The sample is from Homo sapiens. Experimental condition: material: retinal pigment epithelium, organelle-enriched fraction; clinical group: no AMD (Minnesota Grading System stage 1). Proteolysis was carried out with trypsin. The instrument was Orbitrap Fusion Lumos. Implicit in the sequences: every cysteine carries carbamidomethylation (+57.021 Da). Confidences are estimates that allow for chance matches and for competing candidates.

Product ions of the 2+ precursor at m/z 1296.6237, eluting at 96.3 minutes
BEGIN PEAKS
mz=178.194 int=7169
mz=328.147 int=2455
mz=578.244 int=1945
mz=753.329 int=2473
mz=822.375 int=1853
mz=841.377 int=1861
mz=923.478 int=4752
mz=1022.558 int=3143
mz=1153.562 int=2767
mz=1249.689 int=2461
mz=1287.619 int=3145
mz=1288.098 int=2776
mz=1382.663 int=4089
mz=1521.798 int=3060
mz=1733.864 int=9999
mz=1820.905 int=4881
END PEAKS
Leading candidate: QASPETSASPDGSQNLVYETELLR (confidence 90%)
Modified residues: none
Molecular formula: C109H174N30O43
Monoisotopic mass: 2591.2351 Da
Intensity explained: 66%
Backbone bonds with an ion: 7 of 23
From protein: Golgin subfamily B member 1 (GOLGB1, Q14789)
Protein positions: 3008-3031
Precursor neutral mass: 2591.233 Da
Residues whose order the peaks leave open: Q1-S3, P4-A8, P10-D11, G12-Q14, N15-L16, Y18-R24
Annotated peaks: 923.478 -> y7+, 1022.558 -> y8+, 1249.689 -> y10+, 1521.798 -> y13+, 1733.864 -> y15+, 1820.905 -> y16+, 1153.562 -> y21++, 841.377 -> b9-H2O+, 1287.619 -> precursor-H2O++, 1288.098 -> precursor-NH3++